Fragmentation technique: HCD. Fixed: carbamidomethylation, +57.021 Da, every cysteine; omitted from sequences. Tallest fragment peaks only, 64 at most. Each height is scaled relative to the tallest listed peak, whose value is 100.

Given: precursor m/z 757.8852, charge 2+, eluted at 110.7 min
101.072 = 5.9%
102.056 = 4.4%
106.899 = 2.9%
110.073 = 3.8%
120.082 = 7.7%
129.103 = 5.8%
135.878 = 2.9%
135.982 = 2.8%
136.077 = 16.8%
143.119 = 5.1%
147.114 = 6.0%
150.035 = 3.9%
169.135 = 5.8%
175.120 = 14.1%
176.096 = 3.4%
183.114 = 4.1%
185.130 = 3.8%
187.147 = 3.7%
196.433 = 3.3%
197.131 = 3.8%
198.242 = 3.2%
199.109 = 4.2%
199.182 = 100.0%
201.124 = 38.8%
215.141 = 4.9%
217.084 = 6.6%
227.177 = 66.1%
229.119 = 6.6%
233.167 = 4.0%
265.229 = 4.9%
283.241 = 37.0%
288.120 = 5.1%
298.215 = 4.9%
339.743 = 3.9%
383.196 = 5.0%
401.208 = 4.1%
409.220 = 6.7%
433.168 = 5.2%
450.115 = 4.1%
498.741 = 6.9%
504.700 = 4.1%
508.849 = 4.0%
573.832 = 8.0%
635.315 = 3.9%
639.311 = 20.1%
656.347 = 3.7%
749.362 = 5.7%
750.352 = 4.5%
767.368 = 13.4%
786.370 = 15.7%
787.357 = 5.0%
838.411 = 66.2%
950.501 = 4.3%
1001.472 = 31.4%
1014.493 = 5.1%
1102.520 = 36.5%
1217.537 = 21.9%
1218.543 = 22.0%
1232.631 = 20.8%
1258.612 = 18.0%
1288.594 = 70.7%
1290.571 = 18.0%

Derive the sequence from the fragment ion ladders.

The precursor at m/z 757.8852 with charge 2+ has a neutral mass of 1513.756 Da.

The y ions, taken from the C-terminus, build up from water plus a proton (19.018):
y1 175.120: +156.102 = R
y3 409.220: +234.100 = a gap consistent with A + Y, or F + S, or H + P
y5 639.311: +230.091 = a gap consistent with E + T, or M + V
y6 767.368: +128.057 = Q
y7 838.411: +71.043 = A
y8 1001.472: +163.061 = Y
y9 1102.520: +101.048 = T
y10 1217.537: +115.017 = D
Final y -> MH+: 297.23 = a gap, left open

b series | from N-terminus | start H+ (1.007):
b2 227.177: +226.170 = perhaps L/I + L/I
b3 298.215: +71.038 = A

Putting the steps together: <226.170>ADTYAQ<230.091><234.100>R. This is not a full sequence.

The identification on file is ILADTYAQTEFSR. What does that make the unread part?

IL weighs 226.168, for the gap of 226.170.
TE weighs 230.090, for the gap of 230.091.
FS weighs 234.100, for the gap of 234.100.
Calculated mass 1513.741 Da; observed 1513.756 Da.

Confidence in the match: firm
Labelled peaks: 101.072 [Q immonium] | 102.056 [E immonium] | 120.082 [F immonium] | 136.077 [Y immonium] | 175.120 [y1] | 185.130 [LA internal] | 199.182 [a2] | 217.084 [DT internal] | 227.177 [b2] | 288.120 [ADT internal] | 298.215 [b3] | 401.208 [LADT internal] | 409.220 [y3] | 639.311 [y5] | 749.362 [p-17^2] | 750.352 [y6-17] | 767.368 [y6] | 838.411 [y7] | 1001.472 [y8] | 1102.520 [y9] | 1217.537 [y10] | 1218.543 [y10+i] | 1288.594 [y11]